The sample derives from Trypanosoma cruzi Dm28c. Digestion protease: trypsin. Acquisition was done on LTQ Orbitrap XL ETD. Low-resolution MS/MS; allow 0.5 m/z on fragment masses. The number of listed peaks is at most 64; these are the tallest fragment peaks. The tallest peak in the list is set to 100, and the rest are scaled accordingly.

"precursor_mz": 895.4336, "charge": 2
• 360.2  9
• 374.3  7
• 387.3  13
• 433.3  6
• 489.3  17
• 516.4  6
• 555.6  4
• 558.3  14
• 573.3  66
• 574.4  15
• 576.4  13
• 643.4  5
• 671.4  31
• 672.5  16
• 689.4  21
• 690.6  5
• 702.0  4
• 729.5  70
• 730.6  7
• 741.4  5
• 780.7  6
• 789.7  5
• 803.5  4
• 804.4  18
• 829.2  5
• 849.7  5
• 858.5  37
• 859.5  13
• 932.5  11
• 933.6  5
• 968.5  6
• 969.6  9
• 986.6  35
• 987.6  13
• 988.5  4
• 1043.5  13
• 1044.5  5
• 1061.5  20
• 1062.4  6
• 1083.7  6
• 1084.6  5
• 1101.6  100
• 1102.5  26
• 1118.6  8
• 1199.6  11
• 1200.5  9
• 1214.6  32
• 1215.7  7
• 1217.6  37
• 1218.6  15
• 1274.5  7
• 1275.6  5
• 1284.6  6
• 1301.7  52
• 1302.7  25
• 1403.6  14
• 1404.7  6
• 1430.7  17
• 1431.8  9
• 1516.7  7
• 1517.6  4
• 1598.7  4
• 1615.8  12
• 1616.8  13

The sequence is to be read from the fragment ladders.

The precursor, m/z 895.4336 with charge state 2+, has neutral mass 1788.853 Da.

We read the y series from the C-terminus, starting from water plus a proton (19.018):
y? 387.3: +368.3 = a gap (residues unknown)
y? 516.4: +129.1 = E
y? 573.3: +56.9 = G
y? 672.5: +99.2 = V
y? 729.5: +57.0 = G
y? 858.5: +129.0 = E
y? 986.6: +128.1 = K/Q
y? 1101.6: +115.0 = D
y? 1214.6: +113.0 = L/I
y? 1301.7: +87.1 = S
y? 1430.7: +129.0 = E
The gap from the last y ion to the whole peptide (MH+) is 359.2, which corresponds to a gap (residues unknown)

b ladder (N-terminus first), start = proton (1.007):
b? 360.2: +359.2 = a gap (residues unknown)
b? 489.3: +129.1 = E
b? 576.4: +87.1 = S
b? 689.4: +113.0 = L/I
b? 804.4: +115.0 = D
b? 932.5: +128.1 = K/Q
b? 1061.5: +129.0 = E
b? 1118.6: +57.1 = G
b? 1217.6: +99.0 = V
b? 1274.5: +56.9 = G
b? 1403.6: +129.1 = E
b? 1516.7: +113.1 = L/I
b? 1615.8: +99.1 = V
The last b ion falls 156.0 short of MH+ minus water, which corresponds to R

What the steps support is [359.2]ESLD(K/Q)EGVGELVR; they leave the rest open. L stands for leucine or isoleucine, which have the same mass.

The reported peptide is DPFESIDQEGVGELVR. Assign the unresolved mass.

The gap of 359.2 is DPF, calculated 359.148.
Calculated mass 1788.853 Da; observed 1788.853 Da.

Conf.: 99%
What each peak is:
y3: 387.3
y4: 516.4
y5: 573.3
y6: 672.5
y7: 729.5
y8: 858.5
y9: 986.6
y10: 1101.6
y11: 1214.6
y12: 1301.7
y13: 1430.7
b3: 360.2
b4: 489.3
b5: 576.4
b6: 689.4
b7: 804.4
b8: 932.5
b9: 1061.5
b10: 1118.6
b11: 1217.6
b12: 1274.5
b13: 1403.6
b14: 1516.7
b15: 1615.8
y9-H2O: 968.5
y9-NH3: 969.6
y10-H2O: 1083.7
y12-NH3: 1284.6
b5-H2O: 558.3
b6-H2O: 671.4
b9-H2O: 1043.5
b11-H2O: 1199.6
b15-NH3: 1598.7
y5 M+1: 574.4
b6 M+1: 690.6
y7 M+1: 730.6
y8 M+1: 859.5
b8 M+1: 933.6
y9 M+1: 987.6
b9 M+1: 1062.4
y10 M+1: 1102.5
y11 M+1: 1215.7
b11 M+1: 1218.6
b12 M+1: 1275.6
y12 M+1: 1302.7
b13 M+1: 1404.7
y13 M+1: 1431.8
b14 M+1: 1517.6
b15 M+1: 1616.8